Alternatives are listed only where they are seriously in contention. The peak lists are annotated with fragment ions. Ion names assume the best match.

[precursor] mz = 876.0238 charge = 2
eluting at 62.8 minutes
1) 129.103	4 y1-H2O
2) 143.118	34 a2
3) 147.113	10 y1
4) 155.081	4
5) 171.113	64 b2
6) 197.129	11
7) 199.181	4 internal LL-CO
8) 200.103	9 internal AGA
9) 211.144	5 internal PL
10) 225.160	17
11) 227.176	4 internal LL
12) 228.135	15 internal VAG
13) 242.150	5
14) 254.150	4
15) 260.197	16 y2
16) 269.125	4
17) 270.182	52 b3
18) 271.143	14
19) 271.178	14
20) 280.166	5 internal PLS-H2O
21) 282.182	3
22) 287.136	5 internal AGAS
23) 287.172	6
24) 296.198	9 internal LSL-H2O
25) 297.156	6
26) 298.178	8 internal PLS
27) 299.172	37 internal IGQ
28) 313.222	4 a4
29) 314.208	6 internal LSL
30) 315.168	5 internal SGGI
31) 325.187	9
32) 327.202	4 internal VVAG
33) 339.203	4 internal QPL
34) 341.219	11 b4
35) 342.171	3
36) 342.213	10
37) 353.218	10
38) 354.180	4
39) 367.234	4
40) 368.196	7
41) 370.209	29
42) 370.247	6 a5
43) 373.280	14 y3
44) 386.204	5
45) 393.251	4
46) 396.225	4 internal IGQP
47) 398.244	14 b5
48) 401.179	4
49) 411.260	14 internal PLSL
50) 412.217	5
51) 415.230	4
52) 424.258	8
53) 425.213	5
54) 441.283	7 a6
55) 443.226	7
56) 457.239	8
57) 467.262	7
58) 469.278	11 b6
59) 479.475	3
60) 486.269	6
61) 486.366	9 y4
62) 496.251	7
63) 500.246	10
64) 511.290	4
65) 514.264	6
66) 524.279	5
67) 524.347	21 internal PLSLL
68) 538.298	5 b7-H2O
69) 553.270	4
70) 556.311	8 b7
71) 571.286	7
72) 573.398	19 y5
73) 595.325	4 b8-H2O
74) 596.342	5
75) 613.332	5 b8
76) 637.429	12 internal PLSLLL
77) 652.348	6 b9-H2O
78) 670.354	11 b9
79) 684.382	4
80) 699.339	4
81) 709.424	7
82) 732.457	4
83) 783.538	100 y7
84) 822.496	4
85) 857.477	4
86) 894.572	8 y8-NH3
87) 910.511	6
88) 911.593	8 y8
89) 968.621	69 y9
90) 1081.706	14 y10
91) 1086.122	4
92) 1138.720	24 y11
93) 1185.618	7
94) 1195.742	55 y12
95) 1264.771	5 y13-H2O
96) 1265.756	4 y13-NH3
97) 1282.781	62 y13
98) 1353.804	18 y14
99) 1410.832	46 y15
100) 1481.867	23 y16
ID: AVVAGASGGIGQPLSLLLK
Confidence in the match: firm
Modified residues: none | Monoisotopic mass: 1750.0353 Da | Explained intensity: 74% | Backbone bonds with an ion: 16 of 18 | Species: Gibberella zeae | Residues the ladder does not order: A1-V2, P13-L14

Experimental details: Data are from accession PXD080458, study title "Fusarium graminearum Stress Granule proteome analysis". The sample was prepared from Fusarium graminearum. Protein digestion was performed with trypsin. Acquisition instrument: Q Exactive.